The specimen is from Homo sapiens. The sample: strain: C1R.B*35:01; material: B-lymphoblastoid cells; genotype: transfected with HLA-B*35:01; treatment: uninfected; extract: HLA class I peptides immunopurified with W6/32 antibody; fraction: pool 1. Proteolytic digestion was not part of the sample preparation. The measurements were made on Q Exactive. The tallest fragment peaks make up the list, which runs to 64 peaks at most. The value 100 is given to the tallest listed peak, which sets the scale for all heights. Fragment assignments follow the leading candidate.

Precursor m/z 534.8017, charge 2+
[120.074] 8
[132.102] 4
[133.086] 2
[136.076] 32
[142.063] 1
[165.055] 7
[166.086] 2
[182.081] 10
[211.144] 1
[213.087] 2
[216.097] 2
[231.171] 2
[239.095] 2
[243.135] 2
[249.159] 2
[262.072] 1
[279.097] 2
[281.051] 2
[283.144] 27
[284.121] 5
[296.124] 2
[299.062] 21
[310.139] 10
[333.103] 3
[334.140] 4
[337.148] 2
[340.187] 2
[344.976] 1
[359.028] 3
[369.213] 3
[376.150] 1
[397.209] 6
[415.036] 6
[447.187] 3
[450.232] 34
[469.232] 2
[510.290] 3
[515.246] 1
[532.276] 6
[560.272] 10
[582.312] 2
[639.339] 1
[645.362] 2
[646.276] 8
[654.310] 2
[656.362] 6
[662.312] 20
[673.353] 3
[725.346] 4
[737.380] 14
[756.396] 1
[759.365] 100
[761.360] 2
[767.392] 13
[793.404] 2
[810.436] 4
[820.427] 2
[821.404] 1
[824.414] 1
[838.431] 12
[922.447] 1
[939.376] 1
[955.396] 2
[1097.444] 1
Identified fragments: 132.10 = y1 | 231.17 = y2 | 211.14 = b2 | 582.31 = b5 | 639.34 = b6 | 767.39 = b7 | 838.43 = b8 | 820.43 = b8-H2O | 821.40 = b8-NH3 | 810.44 = a8
Best match: LPLEEGQAVL [90%]
Modifications: none; Chemical formula: C48H81N11O16; Monoisotopic mass: 1067.5863 Da; Intensity explained: 10%; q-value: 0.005; Protein's organism: Homo sapiens; Order not fixed by the main ion series: L1-P2, L3-E5
Further peaks fit a co-eluting peptide: YPDALITNY, 2+, precursor 535.27. Ions: 182.08 = y1 | 296.12 = y2 | 376.15 = b3 | 447.19 = b4 | 560.27 = b5 | 673.35 = b6